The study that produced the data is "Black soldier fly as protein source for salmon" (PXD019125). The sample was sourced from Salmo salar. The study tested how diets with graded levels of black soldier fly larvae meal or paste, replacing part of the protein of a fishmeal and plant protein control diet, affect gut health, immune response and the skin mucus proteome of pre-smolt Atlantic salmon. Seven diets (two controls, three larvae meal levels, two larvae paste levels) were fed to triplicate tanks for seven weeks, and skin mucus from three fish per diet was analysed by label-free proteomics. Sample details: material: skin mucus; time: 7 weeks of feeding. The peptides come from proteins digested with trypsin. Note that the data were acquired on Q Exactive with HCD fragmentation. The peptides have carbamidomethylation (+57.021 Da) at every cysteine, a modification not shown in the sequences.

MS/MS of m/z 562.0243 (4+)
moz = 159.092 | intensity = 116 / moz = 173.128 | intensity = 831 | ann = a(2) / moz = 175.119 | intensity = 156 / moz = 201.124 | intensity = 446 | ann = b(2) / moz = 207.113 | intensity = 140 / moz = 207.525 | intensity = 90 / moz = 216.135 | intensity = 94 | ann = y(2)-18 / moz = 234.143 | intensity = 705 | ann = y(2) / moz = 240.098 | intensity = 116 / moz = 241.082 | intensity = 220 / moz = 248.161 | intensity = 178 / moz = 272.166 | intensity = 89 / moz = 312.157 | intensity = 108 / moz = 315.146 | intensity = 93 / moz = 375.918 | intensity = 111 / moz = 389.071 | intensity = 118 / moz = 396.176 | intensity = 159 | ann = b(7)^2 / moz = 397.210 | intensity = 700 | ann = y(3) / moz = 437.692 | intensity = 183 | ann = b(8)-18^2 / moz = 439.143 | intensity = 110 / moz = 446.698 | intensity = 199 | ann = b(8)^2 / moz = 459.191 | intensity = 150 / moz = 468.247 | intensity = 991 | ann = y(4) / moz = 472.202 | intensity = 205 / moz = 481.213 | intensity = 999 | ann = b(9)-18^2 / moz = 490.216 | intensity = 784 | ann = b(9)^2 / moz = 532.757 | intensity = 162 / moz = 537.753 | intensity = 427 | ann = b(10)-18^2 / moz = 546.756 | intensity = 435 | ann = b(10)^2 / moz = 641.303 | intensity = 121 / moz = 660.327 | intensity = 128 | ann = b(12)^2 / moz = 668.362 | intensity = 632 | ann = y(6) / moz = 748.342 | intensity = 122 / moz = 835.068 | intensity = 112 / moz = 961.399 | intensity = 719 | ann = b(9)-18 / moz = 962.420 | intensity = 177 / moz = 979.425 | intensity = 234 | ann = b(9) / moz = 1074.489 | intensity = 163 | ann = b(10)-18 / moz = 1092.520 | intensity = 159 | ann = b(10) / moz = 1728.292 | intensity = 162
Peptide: SLSHHNDTSLVQEESIAYSK
Confidence: high
Competing matches: -
Theoretical neutral mass: 2244.0659 Da; Mass error: +1.0 ppm; Protein: Aerolysin-like protein (LOC106566390, A0ABM3CQM2); Residues: 169-188; Precursor neutral mass: 2244.068 Da; Stretches of unproven order: S1-L2, S3-D7, V11-Q12, S15-I16, S19-K20